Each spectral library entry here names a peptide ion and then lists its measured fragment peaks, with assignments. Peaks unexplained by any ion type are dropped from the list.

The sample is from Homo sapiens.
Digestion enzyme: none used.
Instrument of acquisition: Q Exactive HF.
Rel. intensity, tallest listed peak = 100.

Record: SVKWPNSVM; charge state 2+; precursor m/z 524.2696
(84.08, 12) "Imm-K-NH3"
(104.05, 19) "Imm-M"
(150.06, 54) "y1"
(159.09, 13) "Imm-W"
(159.11, 100) "a2"
(187.11, 34) "b2"
(212.10, 11) "PN internal"
(249.13, 14) "y2"
(356.69, 9) "b6 2+"
(501.28, 24) "b4"
(547.26, 28) "y5"
(684.38, 9) "a6"
(712.38, 32) "b6"
(733.34, 11) "y6"
(781.40, 57) "b7-H2O"
(799.41, 52) "b7"
(861.44, 26) "y7"
Conf.: 0.99

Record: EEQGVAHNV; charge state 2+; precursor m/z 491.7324
(72.08, 42) "Imm-V"
(84.04, 64) "Imm-E-H2O"
(101.07, 63) "Imm-Q"
(102.06, 22) "a1"
(110.07, 44) "Imm-H"
(231.10, 36) "a2"
(241.08, 60) "b2-H2O"
(369.14, 46) "b3-H2O"
(369.19, 50) "y3"
(426.16, 42) "b4-H2O"
(440.23, 100) "y4"
(539.30, 17) "y5"
(596.32, 90) "y6"
(707.35, 31) "y7-NH3"
Conf.: 0.99

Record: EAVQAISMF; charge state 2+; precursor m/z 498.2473
(72.08, 13) "Imm-V"
(86.10, 100) "Imm-L/I"
(104.05, 33) "Imm-M"
(120.08, 70) "Imm-F"
(166.09, 80) "y1"
(173.09, 12) "a2"
(191.09, 24) "SM-CO internal"
(201.09, 19) "b2"
(201.12, 18) "IS internal"
(219.08, 15) "SM internal"
(228.13, 6) "VQ internal"
(297.13, 10) "y2"
(384.16, 8) "y3"
(410.20, 7) "b4-H2O"
(481.24, 10) "b5-H2O"
Conf.: 0.98

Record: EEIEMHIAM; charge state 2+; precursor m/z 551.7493
(84.04, 10) "Imm-E-H2O"
(86.10, 100) "Imm-L/I"
(102.06, 7) "a1"
(110.07, 6) "Imm-H"
(150.06, 13) "y1"
(231.10, 12) "a2"
(241.08, 11) "b2-H2O"
(259.09, 8) "b2"
(398.15, 8) "EMH internal"
(511.23, 17) "IEMH internal"
(602.28, 6) "y5"
(731.32, 11) "y6"
(751.31, 13) "b6-H2O"
Conf.: 0.98